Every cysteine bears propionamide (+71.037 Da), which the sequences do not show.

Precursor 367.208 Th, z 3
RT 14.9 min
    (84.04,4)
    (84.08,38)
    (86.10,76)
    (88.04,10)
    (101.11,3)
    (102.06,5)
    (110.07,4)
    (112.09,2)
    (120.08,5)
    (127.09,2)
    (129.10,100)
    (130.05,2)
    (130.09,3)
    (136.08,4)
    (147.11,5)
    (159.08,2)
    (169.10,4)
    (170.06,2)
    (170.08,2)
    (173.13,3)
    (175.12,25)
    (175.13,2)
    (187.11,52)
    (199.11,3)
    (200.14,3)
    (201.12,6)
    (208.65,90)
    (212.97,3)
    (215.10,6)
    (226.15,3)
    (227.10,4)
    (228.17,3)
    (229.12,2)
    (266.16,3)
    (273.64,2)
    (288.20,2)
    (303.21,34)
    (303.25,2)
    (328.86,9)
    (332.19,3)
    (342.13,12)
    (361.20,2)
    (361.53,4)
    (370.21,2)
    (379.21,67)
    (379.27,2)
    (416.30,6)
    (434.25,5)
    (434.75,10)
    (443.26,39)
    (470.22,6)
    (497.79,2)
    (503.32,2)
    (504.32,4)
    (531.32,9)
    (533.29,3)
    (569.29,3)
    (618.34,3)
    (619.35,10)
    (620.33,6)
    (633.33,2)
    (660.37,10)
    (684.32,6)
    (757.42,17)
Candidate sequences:
1) DVKPEDIKR | 0.99
Mods: none | Matched intensity: 76% | Cleavages seen: 8 of 8 | Source protein: Mitochondrial-processing peptidase subunit alpha (PMPCA, Q0P5M8) | Protein's organism: Bos taurus | Observed mass: 1098.602 Da
Ions assigned: 84.04: E-H2O immonium, 84.08: K-NH3 immonium, 86.10: L/I immonium, 88.04: a1, 101.11: K immonium, 102.06: E immonium, 112.09: R-NH3 immonium, 175.12: y1, 187.11: a2, 199.11: PE-CO internal, 200.14: y3-NH3 2+, 201.12: DI-CO internal, 208.65: y3 2+, 215.10: b2, 226.15: KP internal, 227.10: PE internal, 228.17: VK internal, 229.12: DI internal, 266.16: y4 2+, 303.21: y2, 328.86: y8 3+, 342.13: PED internal, 361.20: prec-H2O 3+, 361.53: prec-NH3 3+, 370.21: y6-H2O 2+, 379.21: y6 2+, 416.30: y3, 434.25: y7-H2O 2+, 434.75: y7-NH3 2+, 443.26: y7 2+, 470.22: KPED internal, 531.32: y4, 569.29: b5, 660.37: y5, 684.32: b6, 757.42: y6

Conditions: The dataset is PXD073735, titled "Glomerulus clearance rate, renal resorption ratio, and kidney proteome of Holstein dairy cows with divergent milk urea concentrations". Origin (species): Bos taurus. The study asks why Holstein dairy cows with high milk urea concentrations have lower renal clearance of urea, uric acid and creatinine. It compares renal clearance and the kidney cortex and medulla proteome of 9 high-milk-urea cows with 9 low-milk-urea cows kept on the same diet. Sample details: strain: German Holstein; material: kidney cortex and medulla; medium: total mixed ration, 15% crude protein. The protease here was trypsin. Instrument: Q Exactive HF.